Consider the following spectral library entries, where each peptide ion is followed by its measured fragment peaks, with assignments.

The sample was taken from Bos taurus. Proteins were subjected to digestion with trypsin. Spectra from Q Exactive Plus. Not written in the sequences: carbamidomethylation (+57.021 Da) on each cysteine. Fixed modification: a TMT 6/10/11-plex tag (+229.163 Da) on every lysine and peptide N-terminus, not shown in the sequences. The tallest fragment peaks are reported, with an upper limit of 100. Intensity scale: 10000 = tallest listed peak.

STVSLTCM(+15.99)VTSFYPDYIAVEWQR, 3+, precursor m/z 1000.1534
[101.072,678] immonium Q
[104.053,3499] immonium M
[110.072,1294]
[120.081,6045] immonium F
[121.028,511]
[132.081,539]
[133.043,3081] immonium C(cam)
[136.075,5571] immonium Y
[138.055,10000]
[144.066,1128]
[153.066,645]
[159.092,2605] immonium W
[168.065,2749]
[171.075,1007]
[173.150,518]
[175.118,2686] y1
[183.112,585]
[186.076,1650]
[187.143,570]
[189.949,539]
[199.106,587]
[201.123,2012]
[204.086,4441]
[207.113,806]
[213.087,2637]
[227.102,1753]
[230.170,5020] whole tag
[244.735,532]
[248.179,2483]
[280.165,977]
[284.162,1158]
[286.147,578] y2-17
[298.177,651]
[314.154,573]
[315.144,615]
[318.143,600]
[343.253,1615]
[350.215,877]
[376.151,2881] internal YPD
[376.275,3740]
[387.546,586]
[387.977,533]
[390.244,566]
[400.739,2822]
[409.743,1406]
[418.250,1422] b2
[435.248,3350]
[442.320,984]
[461.235,646]
[473.327,5703]
[480.754,2568]
[488.753,912]
[489.249,1854] y3
[489.362,1345]
[489.758,1102]
[509.774,899]
[517.317,1809] b3
[544.374,663]
[555.404,1120]
[560.265,999]
[586.337,900] b4-18
[604.354,3853] b4
[604.811,1215]
[605.340,688]
[612.410,761]
[617.418,790]
[618.297,1464] y4
[653.316,529]
[655.842,556]
[658.404,714]
[668.495,628]
[689.436,774] a5
[699.428,650] b5-18
[704.451,1021]
[717.447,2629] b5
[718.434,679]
[783.509,1469]
[788.405,1936] y6
[800.467,2152] b6-18
[818.482,2603] b6
[819.475,1181]
[887.497,1991]
[901.489,792] y7
[912.555,581]
[936.511,760]
[978.509,3582] b7
[994.496,709] parent-17^3+
[1048.634,648]
[1064.552,2952] y8
[1077.562,663]
[1109.559,2664]
[1110.547,842]
[1179.567,1046] y9
[1208.596,1306]
[1276.626,6558] y10
[1291.614,685]
[1439.684,2399] y11
[1586.736,853] y12
[2420.139,747]
[2697.841,767]
P(correct): 99%

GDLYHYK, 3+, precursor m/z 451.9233
[102.055,208]
[110.071,10000] immonium H
[112.087,335]
[113.115,281]
[115.087,142]
[116.071,115]
[119.049,169]
[120.081,439]
[136.075,2974] immonium Y
[136.086,143]
[147.076,172]
[158.092,421]
[158.136,104]
[166.061,170]
[173.149,184]
[174.066,155]
[175.119,1049]
[175.156,135]
[176.159,219]
[186.153,177]
[188.159,216]
[207.123,117]
[229.167,110]
[230.170,3884] whole tag
[248.180,1142]
[271.176,145]
[273.133,305] internal YH-28
[287.192,177] b1
[288.202,670]
[297.700,136]
[301.129,322] internal YH
[301.243,216]
[311.697,267]
[315.260,565]
[319.140,100]
[329.237,369]
[330.233,287]
[338.703,836] y3^2+
[343.254,608]
[359.248,122] y1-17
[376.220,406]
[376.274,2561] y1
[382.214,133]
[386.259,208]
[394.218,152]
[401.217,133]
[402.217,3472] b2
[408.216,102] b5^2+
[411.736,471]
[428.305,106]
[457.334,114]
[458.280,229]
[477.284,135]
[485.328,527]
[487.305,634] a3
[489.360,121]
[491.283,202]
[504.272,137]
[514.304,111]
[515.302,2092] b3
[539.338,2966] y2
[560.359,1046]
[586.370,137]
[614.370,452]
[635.321,244]
[650.369,977] a4
[676.395,328] y3
[677.389,122]
[678.364,1710] b4
[686.392,189]
[744.441,232]
[745.459,218]
[746.473,194]
[747.479,230]
P(correct): 99%